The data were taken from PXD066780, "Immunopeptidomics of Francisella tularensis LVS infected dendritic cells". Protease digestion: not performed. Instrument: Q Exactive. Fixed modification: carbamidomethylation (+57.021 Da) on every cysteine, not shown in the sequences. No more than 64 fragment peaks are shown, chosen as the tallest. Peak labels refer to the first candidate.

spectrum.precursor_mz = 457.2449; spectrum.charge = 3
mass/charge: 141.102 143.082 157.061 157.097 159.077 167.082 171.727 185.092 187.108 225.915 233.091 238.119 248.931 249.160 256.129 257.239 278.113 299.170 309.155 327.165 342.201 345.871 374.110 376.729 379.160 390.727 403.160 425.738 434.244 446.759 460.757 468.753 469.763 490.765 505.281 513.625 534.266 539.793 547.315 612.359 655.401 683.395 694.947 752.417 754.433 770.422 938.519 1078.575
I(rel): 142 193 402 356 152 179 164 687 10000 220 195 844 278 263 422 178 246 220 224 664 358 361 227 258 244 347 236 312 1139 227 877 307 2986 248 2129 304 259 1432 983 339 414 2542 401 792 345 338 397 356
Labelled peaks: 187.108 (y2 +PA); 612.359 (b6); 683.395 (b7 +A); 342.201 (b7++); 390.727 (b8++ +P); 434.244 (b9++ +S); 938.519 (b10 +A); 469.763 (b10++); 505.281 (b11++ +A); 256.129 (y3-H2O); 460.757 (b10-H2O++); 1078.575 (b12-H2O); 539.793 (b12-H2O++); 655.401 (a7); 143.082 (int. AA); 157.097 (int. PS-CO); 159.077 (int. SA); 167.082 (int. PS-H2O); 185.092 (int. PS); 327.165 (int. AAPS)
Proposed peptide: GKQRAAAPSAASSPA
Confidence: near certain, 99%
Not ruled out: nothing close
Bond coverage: 7 of 14
Protein's organism: Mus musculus
Measured neutral mass: 1368.713 Da
Order not shown by the fragments: G1-A6, P14-A15